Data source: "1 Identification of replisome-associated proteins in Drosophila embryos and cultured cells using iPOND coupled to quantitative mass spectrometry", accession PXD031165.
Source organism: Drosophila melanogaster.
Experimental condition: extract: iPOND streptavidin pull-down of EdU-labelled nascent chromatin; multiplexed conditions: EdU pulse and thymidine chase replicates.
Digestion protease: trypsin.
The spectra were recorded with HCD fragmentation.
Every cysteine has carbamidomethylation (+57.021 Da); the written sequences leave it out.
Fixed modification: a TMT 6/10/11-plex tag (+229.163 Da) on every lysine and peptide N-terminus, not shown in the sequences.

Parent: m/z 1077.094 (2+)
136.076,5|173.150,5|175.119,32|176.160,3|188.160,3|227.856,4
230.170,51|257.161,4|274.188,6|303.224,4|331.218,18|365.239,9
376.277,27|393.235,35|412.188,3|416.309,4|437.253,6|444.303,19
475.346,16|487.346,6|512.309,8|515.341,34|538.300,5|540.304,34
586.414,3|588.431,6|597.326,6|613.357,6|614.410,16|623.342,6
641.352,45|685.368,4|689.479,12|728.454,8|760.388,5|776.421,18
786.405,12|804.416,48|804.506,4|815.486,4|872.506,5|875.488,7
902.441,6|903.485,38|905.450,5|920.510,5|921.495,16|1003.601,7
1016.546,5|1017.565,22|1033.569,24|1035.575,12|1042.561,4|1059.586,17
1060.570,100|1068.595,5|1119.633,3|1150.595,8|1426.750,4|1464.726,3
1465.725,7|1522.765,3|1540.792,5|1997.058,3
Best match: TLAVNSGYDAQDTIVK
ID confidence: 99%
Other possibilities: none in contention
Modifications: only the fixed ones; Molecular formula: C89[13C]8H159N21[15N]2O31; Calculated mass: 2152.1781 Da; Share of listed intensity explained: 45%; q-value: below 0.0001; Protein match: Chaperonin containing TCP1 subunit 6 (CCT6, Q9VXQ5); Observed mass: 2152.173 Da; Order not fixed by the main ion series: A10-Q11
Ion assignments: 136.076: Imm-Y, 230.170: intact tag, 303.224: a1, 331.218: b1, 376.277: y1, 416.309: a2, 444.303: b2, 475.346: y2, 487.346: a3, 515.341: b3, 586.414: a4, 588.431: y3, 614.410: b4, 641.352: y9++, 689.479: y4, 728.454: b5, 804.506: y5, 815.486: b6, 872.506: b7, 903.485: y15-NH3++, 1003.601: y7, 1017.565: b8-H2O, 1035.575: b8, 1068.595: parent-NH3++, 1150.595: b9, 1464.726: b12, 1522.765: y12-NH3